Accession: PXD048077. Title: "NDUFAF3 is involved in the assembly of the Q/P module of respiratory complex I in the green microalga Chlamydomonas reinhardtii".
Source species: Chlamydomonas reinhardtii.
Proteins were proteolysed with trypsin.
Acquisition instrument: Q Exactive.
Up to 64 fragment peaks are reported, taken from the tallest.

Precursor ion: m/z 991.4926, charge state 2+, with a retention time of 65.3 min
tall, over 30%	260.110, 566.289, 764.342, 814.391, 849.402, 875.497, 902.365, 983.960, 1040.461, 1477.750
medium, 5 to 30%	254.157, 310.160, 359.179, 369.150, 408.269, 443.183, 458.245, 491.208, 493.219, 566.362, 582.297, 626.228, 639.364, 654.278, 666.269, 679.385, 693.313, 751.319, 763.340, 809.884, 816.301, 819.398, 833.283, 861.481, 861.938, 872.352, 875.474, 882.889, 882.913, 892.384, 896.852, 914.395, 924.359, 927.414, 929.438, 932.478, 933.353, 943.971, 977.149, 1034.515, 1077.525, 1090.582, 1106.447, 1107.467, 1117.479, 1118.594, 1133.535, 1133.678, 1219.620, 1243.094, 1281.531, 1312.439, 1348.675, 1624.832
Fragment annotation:
260.110: b2
359.179: b3
566.289: y4
679.385: y5
763.340: b6
861.938: y14^2
875.497: y7
892.384: b7
1090.582: y9
1107.467: b9
1219.620: y10
1348.675: y11
Rank 1: MQVFQEESQPVIDYLR 99%
Modified residues: none
Molecular formula: C88H136N22O28S
Calculated mass: 1980.9615 Da
Precursor error: +4.6 ppm
Intensity explained: 25%
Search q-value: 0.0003
Protein: Guanylate kinase 1 (CHLRE_08g377350v5, A0A2K3DHS7)
Residues: 88-103
Organism: Chlamydomonas reinhardtii
Observed mass: 1980.971 Da
Residues the ladder does not order: M1-Q2, F4-Q5, S8-Q9, P10-V11, D13-R16